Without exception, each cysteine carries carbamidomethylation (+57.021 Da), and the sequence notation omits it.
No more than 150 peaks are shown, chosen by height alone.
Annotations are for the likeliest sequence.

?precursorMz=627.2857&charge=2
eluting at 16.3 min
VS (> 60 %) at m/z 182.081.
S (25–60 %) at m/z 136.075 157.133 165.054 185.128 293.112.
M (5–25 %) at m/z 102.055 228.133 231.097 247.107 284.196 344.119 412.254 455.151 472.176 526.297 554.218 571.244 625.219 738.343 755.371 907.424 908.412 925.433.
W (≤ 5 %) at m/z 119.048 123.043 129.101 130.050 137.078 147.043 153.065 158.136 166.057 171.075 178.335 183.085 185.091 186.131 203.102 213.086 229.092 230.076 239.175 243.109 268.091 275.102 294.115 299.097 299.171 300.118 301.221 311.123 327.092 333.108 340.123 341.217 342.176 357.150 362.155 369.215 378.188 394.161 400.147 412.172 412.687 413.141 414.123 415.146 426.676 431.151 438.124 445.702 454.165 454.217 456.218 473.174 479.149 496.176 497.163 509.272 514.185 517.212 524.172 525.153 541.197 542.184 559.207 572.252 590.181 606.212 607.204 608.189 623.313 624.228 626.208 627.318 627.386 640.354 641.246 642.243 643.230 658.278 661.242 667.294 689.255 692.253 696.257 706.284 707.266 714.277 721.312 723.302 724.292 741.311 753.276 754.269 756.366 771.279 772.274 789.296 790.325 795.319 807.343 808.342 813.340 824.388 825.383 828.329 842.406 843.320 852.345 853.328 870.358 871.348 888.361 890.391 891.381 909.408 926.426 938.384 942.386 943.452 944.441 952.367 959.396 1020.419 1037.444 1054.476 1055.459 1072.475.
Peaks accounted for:
| m/z | ion |
|---|---|
| 182.081 | y1 +Y |
| 311.123 | y2 +E |
| 412.172 | y3 +T |
| 185.128 | b2 +AI |
| 284.196 | b3 +V |
| 412.254 | b4 +Q |
| 526.297 | b5 +N |
| 755.371 | b7 +ND |
| 842.406 | b8 +S |
| 943.452 | b9 +T |
| 1072.475 | b10 +E |
| 293.112 | y2-H2O |
| 394.161 | y3-H2O |
| 952.367 | y8-H2O |
| 509.272 | b5-NH3 |
| 623.313 | b6-NH3 |
| 738.343 | b7-NH3 |
| 824.388 | b8-H2O |
| 925.433 | b9-H2O |
| 1054.476 | b10-H2O |
| 1055.459 | b10-NH3 |
| 157.133 | a2 |
| 203.102 | TE-CO internal |
| 213.086 | TE-H2O internal |
| 228.133 | VQ internal |
| 229.092 | NN internal |
| 230.076 | ND internal |
| 231.097 | TE internal |
| 243.109 | QN internal |
| 341.217 | IVQ internal |
| 342.176 | VQN internal |
| 344.119 | NND internal |
| 357.150 | QNN internal |
| 431.151 | NNDS internal |
| 456.218 | VQNN internal |
| 472.176 | QNND internal |
| 102.055 | immonium E |
| 136.075 | immonium Y |
| 137.078 | immonium Y isotope |
| 158.136 | a2 isotope |
| 183.085 | y1 isotope |
| 186.131 | b2 isotope |
| 294.115 | y2-H2O isotope |
| 825.383 | b8-H2O isotope |
Proposed peptide: AIVQNNDSTEY
P(correct): 0.99
Modified residues: none
Precursor mass error: -0.2 ppm
Share of listed intensity explained: 59%
From protein: Alpha-lactalbumin (LALBA, P00711)
Precursor neutral mass: 1252.557 Da
Order not fixed by the main ion series: A1-I2, N6-D7

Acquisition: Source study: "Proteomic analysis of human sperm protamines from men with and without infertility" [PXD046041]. Organism(s): Homo sapiens. Conditions of this sample: material: sperm; extract: acid-extracted protamines, gel bands of protamine 1 and 2. Proteins were proteolysed with chymotrypsin. Data were collected on Orbitrap Fusion Lumos.